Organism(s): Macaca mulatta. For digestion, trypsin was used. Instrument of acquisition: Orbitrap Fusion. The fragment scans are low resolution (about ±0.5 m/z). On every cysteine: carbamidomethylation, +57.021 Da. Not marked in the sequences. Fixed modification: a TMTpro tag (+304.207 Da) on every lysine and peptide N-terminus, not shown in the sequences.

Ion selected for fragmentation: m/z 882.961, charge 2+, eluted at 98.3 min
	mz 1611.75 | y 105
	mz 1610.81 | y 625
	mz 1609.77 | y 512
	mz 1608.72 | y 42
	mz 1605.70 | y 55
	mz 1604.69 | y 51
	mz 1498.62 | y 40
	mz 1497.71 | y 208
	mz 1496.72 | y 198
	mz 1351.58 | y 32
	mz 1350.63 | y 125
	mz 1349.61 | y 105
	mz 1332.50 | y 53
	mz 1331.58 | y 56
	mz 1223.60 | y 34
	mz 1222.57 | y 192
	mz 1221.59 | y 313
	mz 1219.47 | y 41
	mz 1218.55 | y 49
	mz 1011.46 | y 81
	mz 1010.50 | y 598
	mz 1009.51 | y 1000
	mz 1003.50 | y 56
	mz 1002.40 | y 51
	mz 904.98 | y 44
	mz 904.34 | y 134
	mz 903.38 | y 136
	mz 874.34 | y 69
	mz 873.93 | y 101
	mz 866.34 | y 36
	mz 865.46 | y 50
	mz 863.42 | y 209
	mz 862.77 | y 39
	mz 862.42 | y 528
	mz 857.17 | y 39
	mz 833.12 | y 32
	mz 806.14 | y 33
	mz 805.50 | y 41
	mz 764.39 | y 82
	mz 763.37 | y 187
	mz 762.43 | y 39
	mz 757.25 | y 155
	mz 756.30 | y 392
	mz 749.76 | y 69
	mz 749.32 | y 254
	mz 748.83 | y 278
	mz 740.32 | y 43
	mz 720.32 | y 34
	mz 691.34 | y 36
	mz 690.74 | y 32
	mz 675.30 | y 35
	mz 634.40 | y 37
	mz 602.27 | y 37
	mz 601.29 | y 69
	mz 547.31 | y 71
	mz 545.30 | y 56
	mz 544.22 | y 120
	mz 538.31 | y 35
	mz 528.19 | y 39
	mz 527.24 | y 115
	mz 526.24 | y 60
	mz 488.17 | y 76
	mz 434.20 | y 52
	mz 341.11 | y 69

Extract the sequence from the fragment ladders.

Taking the precursor at m/z 882.961 with its charge of 2+, we get a neutral mass of 1763.907 Da.

From a start of water plus a proton (19.018), the y ions read from the C-terminal end:
y? 544.22: +525.20 = unidentified residues
y? 756.30: +212.08 = tentatively D + P, or L/I + V, order unknown
y? 903.38: +147.08 = F
y? 1002.40: +99.02 = V
y? 1218.55: +216.15 = tentatively D + T, or E + S, order unknown
Spacing between the final y ion and MH+: 546.36 = tentatively E + L/I, or N + Q, after taking off the terminal +304.21, order unknown

b series, read from the N-terminus, beginning at a proton (1.007):
b1 434.20: +433.19 = E with the terminal +304.21
b2 547.31: +113.11 = L/I
b3 634.40: +87.09 = S
b4 763.37: +128.97 = E
b5 862.42: +99.05 = V
b6 1009.51: +147.09 = F
b8 1221.59: +212.08 = tentatively D + P, or L/I + V, order unknown
b9 1349.61: +128.02 = Q
b10 1496.72: +147.11 = F
b11 1609.77: +113.05 = L/I
From the last b ion up to MH+ less water: 137.13 = H

Combined: ELSEVF[212.08 Da]QFLH. These steps give only the mass of each gap. Mass does not tell L from I, so L stands for either.

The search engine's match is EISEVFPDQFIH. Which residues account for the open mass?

PD accounts for the 212.08 gap (calc. 212.080).
Its calculated mass is 1763.905 Da, and the precursor gives 1763.907.

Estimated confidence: 0.99
Fragment annotation:
- b1, 434.20
- y4-H2O, 526.24
- y4-NH3, 527.24
- y4-NH3 iso1, 528.19
- y4, 544.22
- y4 iso1, 545.30
- b2, 547.31
- b3, 634.40
- y6, 756.30
- y6 iso1, 757.25
- b4, 763.37
- b4 iso1, 764.39
- b5, 862.42
- precursor-H2O++, 873.93
- y7, 903.38
- y8, 1002.40
- b6, 1009.51
- b6 iso1, 1010.50
- y10, 1218.55
- y10 iso1, 1219.47
- b8, 1221.59
- b8 iso1, 1222.57
- b9, 1349.61
- b10, 1496.72
- b10 iso1, 1497.71
- b11, 1609.77
- b11 iso1, 1610.81